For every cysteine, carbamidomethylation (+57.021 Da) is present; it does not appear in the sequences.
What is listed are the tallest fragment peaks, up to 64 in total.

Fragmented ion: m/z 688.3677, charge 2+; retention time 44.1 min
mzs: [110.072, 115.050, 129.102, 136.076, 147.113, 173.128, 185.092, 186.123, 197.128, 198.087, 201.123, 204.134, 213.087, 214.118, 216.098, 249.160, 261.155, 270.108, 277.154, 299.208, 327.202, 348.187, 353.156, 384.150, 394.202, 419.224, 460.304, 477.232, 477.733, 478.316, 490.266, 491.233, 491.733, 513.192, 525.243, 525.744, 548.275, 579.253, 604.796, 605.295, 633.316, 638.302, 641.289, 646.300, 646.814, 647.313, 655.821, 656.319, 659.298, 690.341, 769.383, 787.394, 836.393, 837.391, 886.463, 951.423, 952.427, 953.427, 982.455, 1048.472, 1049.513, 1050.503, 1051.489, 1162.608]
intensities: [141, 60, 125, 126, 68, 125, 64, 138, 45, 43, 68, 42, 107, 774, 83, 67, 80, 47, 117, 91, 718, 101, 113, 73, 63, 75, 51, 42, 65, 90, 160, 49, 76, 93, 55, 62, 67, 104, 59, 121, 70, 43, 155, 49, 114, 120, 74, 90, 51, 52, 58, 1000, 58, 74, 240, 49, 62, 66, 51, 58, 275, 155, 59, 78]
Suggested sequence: (carb)-AVLYVPGNDEKK (secure)
Mods: carbamylation on the N-terminus; Formula: C61H98N16O20; Precursor mass error: +4.7 ppm; Protein: Citramalyl-CoA lyase, mitochondrial (CLYBL, Q8N0X4); Residues: 47-58; Measured neutral mass: 1374.721 Da; Order not shown by the fragments: N8-K11
Labelled peaks: 787.39 -> y7; 214.12 -> b2; 327.20 -> b3; 886.46 -> y8; 490.27 -> b4; 641.29 -> int(PGNDEK); 186.12 -> a2; 136.08 -> immonium Y; 129.10 -> y1-H2O; 277.15 -> int(LY); 513.19 -> int(PGNDE); 299.21 -> a3; 1162.61 -> y10; 384.15 -> int(PGND); 633.32 -> y5; 147.11 -> y1; 249.16 -> int(LY-CO); 394.20 -> y7++; 115.05 -> b1; 769.38 -> y7-H2O; 690.34 -> y6; 197.13 -> int(VP)

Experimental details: Sampled organism(s): Homo sapiens. Experimental condition: material: liver tissue; method: LC-MS/MS, Q Exactive HF. The protein sample was treated with trypsin for digestion. The fragmentation method was HCD.